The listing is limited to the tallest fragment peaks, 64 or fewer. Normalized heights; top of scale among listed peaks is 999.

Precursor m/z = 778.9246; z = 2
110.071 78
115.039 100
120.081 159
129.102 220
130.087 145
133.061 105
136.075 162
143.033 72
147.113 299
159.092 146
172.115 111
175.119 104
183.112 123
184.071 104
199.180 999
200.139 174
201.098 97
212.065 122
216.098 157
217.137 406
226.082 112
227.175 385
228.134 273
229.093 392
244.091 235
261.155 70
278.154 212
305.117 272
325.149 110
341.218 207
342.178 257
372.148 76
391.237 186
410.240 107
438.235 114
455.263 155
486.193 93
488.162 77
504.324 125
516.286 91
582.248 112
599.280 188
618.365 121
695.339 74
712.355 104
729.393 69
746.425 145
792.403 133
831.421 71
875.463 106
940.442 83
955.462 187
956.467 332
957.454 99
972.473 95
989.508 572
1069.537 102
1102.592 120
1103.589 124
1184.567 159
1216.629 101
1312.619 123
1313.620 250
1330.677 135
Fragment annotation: 147.113 y1 +K; 278.154 y2 +M; 391.237 y3 +L; 504.324 y4 +L; 618.365 y5 +N; 746.425 y6 +Q; 875.463 y7 +E; 438.235 y7^2; 989.508 y8 +N; 1102.592 y9 +I; 1216.629 y10 +N; 1330.677 y11 +N; 227.175 b2 +II; 341.218 b3 +N; 455.263 b4 +N; 129.102 y1-H2O; 130.087 y1-NH3; 729.393 y6-NH3; 972.473 y8-NH3; 199.180 a2; 342.178 int INN; 372.148 int NEQ; 486.193 int NEQN; 1103.589 y9+i
Peptide matches:
1) IINNINEQNLLMK (very high)
Calculated mass: 1555.8392 Da | Mass error: -2.9 ppm | Explained intensity: 46% | Bonds covered: 11 of 12 | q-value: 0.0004 | Source protein: Serine/threonine protein kinase (PF3D7_1443000, Q8IL41) | Position in protein: 144-156 | Order not fixed by the main ion series: none

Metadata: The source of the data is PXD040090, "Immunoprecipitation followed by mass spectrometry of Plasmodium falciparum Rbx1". The sample derives from Plasmodium falciparum 3D7. Conditions of this sample: treatment: Myc-Trap immunoprecipitation; extract: anti-Myc immunoprecipitate eluate. Digestion enzyme: trypsin. Instrument = Q Exactive HF; fragmentation = HCD.